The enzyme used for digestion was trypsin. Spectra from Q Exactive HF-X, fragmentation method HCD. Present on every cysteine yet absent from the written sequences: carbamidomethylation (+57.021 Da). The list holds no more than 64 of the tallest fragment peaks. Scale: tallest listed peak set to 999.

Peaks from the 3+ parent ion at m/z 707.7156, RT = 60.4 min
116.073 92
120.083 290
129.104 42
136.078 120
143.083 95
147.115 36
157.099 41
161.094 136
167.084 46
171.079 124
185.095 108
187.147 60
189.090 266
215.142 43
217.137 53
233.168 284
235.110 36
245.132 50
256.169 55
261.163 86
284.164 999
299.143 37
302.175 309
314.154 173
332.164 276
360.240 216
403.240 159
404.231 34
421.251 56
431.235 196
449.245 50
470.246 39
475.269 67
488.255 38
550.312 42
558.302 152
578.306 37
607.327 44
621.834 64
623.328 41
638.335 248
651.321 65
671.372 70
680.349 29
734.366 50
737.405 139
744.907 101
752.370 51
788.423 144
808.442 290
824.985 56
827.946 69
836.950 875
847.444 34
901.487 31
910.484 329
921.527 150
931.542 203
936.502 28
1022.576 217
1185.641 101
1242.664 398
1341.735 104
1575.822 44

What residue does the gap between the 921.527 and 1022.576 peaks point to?
Here the gap is 101.049, a match for threonine (T) with its residue mass of 101.048.

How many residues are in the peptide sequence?
19 residues in total.

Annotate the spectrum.
Imm-F = 120.08, y1-H2O = 129.10, Imm-Y = 136.08, y1 = 147.12, int. VG = 157.10, a2 = 161.09, int. PS-H2O = 167.08, b2-H2O = 171.08, int. PS = 185.10, int. TI-CO = 187.15, b2 = 189.09, int. TI = 215.14, int. FP-CO = 217.14, int. IF-CO = 233.17, int. SF = 235.11, int. FP = 245.13, int. IF = 261.16, b3-H2O = 284.16, b3 = 302.18, int. FPS-H2O = 314.15, int. FPS = 332.16, y3 = 360.24, a4 = 421.25, b4-H2O = 431.24, b4 = 449.25, y4 = 475.27, int. PSFVG = 488.26, y16(3+) = 607.33, y11(2+) = 621.83, y5 = 638.34, int. PSFVGY = 651.32, y12(2+) = 671.37, y6 = 737.41, y13(2+) = 744.91, y14(2+) = 788.42, y7 = 808.44, y15-H2O(2+) = 827.95, y15(2+) = 836.95, y16-H2O(2+) = 901.49, y16(2+) = 910.48, y8 = 921.53, b9 = 936.50, y9 = 1022.58, y10 = 1185.64, y11 = 1242.66, y12 = 1341.74

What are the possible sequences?
- STIFPSFVGYTIAVYDGRK (prob. 99%)